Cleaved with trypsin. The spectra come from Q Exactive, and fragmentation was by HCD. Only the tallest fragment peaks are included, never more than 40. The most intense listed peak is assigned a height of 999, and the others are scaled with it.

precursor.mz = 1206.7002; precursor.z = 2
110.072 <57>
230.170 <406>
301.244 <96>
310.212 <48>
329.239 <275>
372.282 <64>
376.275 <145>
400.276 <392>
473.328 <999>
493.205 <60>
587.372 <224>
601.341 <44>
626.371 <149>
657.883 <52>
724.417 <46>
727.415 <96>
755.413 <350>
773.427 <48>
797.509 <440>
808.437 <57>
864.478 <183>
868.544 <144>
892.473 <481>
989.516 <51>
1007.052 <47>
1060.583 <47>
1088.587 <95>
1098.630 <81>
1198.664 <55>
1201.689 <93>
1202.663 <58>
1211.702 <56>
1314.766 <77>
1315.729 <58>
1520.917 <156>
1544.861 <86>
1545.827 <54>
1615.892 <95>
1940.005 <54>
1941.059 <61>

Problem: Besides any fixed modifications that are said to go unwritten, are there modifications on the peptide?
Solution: Yes, the peptide is modified: a TMT 6/10/11-plex tag on the N-terminus and a TMT 6/10/11-plex tag on K18.

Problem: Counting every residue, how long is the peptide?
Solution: The peptide has 18 residues.

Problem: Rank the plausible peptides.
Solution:
#1 [+229.1629]-VAPEEHPVLLTEAPLNPK[+229.1629], probability 0.99

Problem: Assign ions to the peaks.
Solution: y2 at 473.328 | b6 at 892.473 | y5 at 797.509 | cleaved tag at 230.170 | b2 at 400.276 | b5 at 755.413 | b1 at 329.239 | y3 at 587.372 | a6 at 864.478 | y12 at 1520.917 | b4 at 626.371 | y1 at 376.275 | y6 at 868.544 | a1 at 301.244 | a5 at 727.415 | b8 at 1088.587 | b13 at 1615.892 | b9 at 1201.689 | b12 at 1544.861 | y8 at 1098.630 | b10 at 1314.766 | a2 at 372.282 | internal PEEH at 493.205 | b13++ at 808.437 | immonium H at 110.072 | y9 at 1211.702 | b10++ at 657.883 | b7 at 989.516 | internal PVL at 310.212 | y16++ at 1007.052 | b9++ at 601.341

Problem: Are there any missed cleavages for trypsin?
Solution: No.